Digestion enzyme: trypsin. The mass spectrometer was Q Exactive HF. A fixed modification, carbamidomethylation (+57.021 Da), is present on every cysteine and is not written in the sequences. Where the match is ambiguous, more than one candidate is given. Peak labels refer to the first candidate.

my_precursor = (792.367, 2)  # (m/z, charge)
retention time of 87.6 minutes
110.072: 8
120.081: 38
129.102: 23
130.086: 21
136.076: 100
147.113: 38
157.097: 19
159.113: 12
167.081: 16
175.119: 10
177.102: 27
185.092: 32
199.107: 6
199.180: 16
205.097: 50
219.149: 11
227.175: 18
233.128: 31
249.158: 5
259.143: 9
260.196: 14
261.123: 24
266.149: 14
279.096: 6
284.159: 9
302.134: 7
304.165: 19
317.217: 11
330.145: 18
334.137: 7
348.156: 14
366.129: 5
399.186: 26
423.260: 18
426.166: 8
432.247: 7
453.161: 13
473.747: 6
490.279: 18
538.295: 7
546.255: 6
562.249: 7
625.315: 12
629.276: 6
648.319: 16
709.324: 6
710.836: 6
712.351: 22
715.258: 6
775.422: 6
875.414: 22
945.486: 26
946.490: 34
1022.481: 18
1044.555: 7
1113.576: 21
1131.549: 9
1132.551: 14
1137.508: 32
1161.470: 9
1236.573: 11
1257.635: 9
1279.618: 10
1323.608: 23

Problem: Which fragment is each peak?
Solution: 147.113 y1 +K | 260.196 y2 +I | 423.260 y3 +Y | 625.315 y5 +SD | 712.351 y6 +S | 875.414 y7 +Y | 1022.481 y8 +F | 1137.508 y9 +D | 1236.573 y10 +V | 1323.608 y11 +S | 710.836 y12++ +P | 261.123 b2 +YP | 348.156 b3 +S | 562.249 b5 +VD | 709.324 b6 +F | 1161.470 b10 | 129.102 y1-H2O | 130.086 y1-NH3 | 330.145 b3-H2O | 233.128 a2 | 157.097 int(PS-CO) | 167.081 int(PS-H2O) | 185.092 int(PS) | 266.149 int(PSV-H2O) | 279.096 int(DY) | 284.159 int(PSV) | 302.134 int(SVD) | 366.129 int(SDY) | 399.186 int(PSVD) | 426.166 int(DFY) | 453.161 int(YSSD) | 546.255 int(PSVDF) | 120.081 Imm-F | 136.076 Imm-Y

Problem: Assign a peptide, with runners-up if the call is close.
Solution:
- YPSVDFYSSDYIK: 99%